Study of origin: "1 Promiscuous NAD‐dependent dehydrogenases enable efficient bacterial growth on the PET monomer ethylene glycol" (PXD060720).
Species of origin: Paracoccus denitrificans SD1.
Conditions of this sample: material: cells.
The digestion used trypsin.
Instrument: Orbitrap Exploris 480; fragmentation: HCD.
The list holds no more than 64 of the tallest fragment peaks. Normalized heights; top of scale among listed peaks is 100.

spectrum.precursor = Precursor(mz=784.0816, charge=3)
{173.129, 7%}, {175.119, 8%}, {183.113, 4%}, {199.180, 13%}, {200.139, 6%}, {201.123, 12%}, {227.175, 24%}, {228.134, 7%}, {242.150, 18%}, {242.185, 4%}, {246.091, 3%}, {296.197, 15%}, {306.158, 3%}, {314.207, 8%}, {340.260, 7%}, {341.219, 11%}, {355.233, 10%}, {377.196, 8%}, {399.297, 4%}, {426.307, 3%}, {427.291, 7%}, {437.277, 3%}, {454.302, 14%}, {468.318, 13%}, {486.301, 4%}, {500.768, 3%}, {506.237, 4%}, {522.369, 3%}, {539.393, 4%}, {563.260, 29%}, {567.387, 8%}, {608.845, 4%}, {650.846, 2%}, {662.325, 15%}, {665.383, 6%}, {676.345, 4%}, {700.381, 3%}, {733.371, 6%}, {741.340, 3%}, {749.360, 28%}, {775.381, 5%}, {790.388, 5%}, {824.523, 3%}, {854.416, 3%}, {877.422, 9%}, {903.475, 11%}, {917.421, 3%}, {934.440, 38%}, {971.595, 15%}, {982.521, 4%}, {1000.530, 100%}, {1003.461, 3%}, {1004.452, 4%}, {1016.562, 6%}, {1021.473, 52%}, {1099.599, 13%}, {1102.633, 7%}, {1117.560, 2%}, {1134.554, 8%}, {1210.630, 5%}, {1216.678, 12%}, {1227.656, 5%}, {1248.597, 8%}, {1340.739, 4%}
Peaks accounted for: 173.13 [a2+] | 175.12 [y1+] | 183.11 [b2-H2O+] | 200.14 [internal NL-CO] | 201.12 [b2+] | 228.13 [internal NL] | 242.19 [internal LK] | 246.09 [internal MN] | 296.20 [b3-H2O+] | 306.16 [y2+] | 314.21 [b3+] | 377.20 [y3+] | 399.30 [a4+] | 427.29 [b4+] | 486.30 [b9++] | 506.24 [y4+] | 563.26 [y5+] | 608.85 [b11++] | 662.33 [y6+] | 665.38 [b12++] | 700.38 [b13-NH3++] | 749.36 [y7+] | 824.52 [b8+] | 877.42 [y8+] | 917.42 [y9-NH3+] | 934.44 [y9+] | 971.60 [b9+] | 1003.46 [y10-H2O+] | 1004.45 [y10-NH3+] | 1021.47 [y10+] | 1102.63 [b10+] | 1117.56 [y21-NH3++] | 1134.55 [y11+] | 1216.68 [b11+] | 1248.60 [y12+]
Candidates, best first:
  VTLLKPATFMNLSGQSVGEAMR (prob. 99%)
Modified residues: none; Calculated monoisotopic mass: 2349.2185 Da; Precursor error: +1.9 ppm; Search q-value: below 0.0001; Precursor neutral mass: 2349.223 Da; Order taken from the database: V1-T2, K5-T8
Looks chimeric with: ILIQVPGIGSAEELK (2+), giving 227.18 [b2+] | 340.26 [b3+] | 468.32 [b4+] | 567.39 [b5+] | 733.37 [y7+] | 903.48 [y9+] | 1000.53 [y10+] | 1099.60 [y11+] | 1227.66 [y12+] | 1340.74 [y13+]